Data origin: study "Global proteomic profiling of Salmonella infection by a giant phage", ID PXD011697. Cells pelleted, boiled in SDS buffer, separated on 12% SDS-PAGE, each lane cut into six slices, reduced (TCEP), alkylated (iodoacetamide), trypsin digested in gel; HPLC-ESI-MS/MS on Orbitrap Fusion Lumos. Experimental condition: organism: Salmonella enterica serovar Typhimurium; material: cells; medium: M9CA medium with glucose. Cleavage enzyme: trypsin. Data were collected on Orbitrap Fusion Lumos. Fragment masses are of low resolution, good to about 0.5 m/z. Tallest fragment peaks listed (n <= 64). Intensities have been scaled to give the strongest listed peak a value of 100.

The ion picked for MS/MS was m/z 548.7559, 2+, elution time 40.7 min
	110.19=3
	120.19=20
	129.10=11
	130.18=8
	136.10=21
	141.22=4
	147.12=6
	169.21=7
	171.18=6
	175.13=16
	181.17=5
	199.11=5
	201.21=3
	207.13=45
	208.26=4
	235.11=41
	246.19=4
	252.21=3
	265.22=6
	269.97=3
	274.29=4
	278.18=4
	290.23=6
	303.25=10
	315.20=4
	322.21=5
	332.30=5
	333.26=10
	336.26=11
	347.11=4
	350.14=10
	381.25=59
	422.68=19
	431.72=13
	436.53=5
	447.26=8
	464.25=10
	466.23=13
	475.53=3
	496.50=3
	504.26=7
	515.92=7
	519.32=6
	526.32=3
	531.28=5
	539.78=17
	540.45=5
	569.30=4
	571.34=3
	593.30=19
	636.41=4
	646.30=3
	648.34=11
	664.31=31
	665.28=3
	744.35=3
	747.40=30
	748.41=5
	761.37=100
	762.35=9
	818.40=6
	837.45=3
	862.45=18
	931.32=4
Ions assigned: 136.10 is Imm-Y; 175.13 is y1; 207.13 is a2; 235.11 is b2; 246.19 is y2; 336.26 is b3; 381.25 is y6++; 422.68 is y7-H2O++; 431.72 is y7++; 447.26 is y3-NH3; 464.25 is y3; 504.26 is b5; 539.78 is precursor-H2O++; 593.30 is y4; 646.30 is y5-H2O; 664.31 is y5; 665.28 is y5 iso1; 744.35 is y6-NH3; 761.37 is y6; 762.35 is y6 iso1; 862.45 is y7
Best match: AYTPAEW[+31.9898]AR (fairly confident)
PTMs: dioxidation on W7 | Formula: C49H69N13O16 | Theoretical neutral mass: 1095.4985 Da | Bonds covered: 7 of 8 | Precursor neutral mass: 1095.497 Da | Residues the ladder does not order: A1-Y2